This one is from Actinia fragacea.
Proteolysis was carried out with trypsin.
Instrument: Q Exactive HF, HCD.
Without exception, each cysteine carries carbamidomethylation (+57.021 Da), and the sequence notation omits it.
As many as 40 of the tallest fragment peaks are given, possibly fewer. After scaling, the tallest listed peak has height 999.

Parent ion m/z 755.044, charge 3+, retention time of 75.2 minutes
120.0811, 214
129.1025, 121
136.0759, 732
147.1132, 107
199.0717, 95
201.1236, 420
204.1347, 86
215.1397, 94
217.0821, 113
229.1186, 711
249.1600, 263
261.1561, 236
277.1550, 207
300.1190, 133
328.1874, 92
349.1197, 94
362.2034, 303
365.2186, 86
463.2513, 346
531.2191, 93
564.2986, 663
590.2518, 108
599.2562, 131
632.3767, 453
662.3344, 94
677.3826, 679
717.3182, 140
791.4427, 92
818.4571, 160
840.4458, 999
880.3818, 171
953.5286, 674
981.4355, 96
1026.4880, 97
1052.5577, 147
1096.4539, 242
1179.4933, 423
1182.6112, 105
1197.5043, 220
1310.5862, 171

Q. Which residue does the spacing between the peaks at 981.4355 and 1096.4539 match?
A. The two peaks differ by 115.0184; this matches aspartate (D), residue mass 115.0269.

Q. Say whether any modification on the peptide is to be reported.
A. No reportable modification.

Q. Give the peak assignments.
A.
147.1132 → y1 +K
204.1347 → y2 +G
261.1561 → y3 +G
362.2034 → y4 +T
463.2513 → y5 +T
564.2986 → y6 +T
677.3826 → y7 +I
840.4458 → y8 +Y
953.5286 → y9 +I
717.3182 → b7
880.3818 → b8 +Y
981.4355 → b9 +T
1096.4539 → b10 +D
1197.5043 → b11 +T
1310.5862 → b12 +I
129.1025 → y1-H2O
1179.4933 → b11-H2O
199.0717 → TD-H2O internal
215.1397 → TI internal
217.0821 → TD internal
249.1600 → IY-CO internal
277.1550 → IY internal
531.2191 → PGDFN internal
120.0811 → immonium F
136.0759 → immonium Y

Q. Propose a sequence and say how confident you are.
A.
  VPGDFNSYTDTIIYITTTGGK [secure]

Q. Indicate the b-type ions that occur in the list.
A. b7, b8, b9, b10, b11 and b12.

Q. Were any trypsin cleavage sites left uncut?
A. It has none.